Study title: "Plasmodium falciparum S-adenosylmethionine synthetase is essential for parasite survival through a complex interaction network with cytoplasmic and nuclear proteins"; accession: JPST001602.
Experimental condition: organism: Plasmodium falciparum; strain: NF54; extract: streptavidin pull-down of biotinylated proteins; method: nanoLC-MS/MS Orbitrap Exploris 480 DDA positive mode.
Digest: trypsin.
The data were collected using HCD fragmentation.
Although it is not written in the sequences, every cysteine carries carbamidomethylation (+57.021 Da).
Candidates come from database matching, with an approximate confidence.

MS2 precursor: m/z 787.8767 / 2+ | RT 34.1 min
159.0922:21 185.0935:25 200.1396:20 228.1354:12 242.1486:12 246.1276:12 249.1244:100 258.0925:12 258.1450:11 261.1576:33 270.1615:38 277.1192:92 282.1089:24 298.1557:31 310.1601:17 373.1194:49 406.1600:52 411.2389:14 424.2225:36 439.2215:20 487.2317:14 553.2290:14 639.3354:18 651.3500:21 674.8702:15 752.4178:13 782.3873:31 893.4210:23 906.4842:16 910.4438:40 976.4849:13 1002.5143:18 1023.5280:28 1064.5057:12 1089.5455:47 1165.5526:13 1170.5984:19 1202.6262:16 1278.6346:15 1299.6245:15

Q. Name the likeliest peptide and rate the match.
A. DPCLSSYISLYEK (very strong)

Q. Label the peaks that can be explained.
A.
a2: 185.0935
y2-H2O: 258.1450
b3: 373.1194
y3: 439.2215
y5: 639.3354
y6: 752.4178
y8: 1002.5143
y9: 1089.5455
y10: 1202.6262

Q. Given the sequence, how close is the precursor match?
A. From the calculated m/z, 787.8740, an error of +3.5 ppm follows.

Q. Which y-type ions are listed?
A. y3, y5, y6, y8, y9 and y10.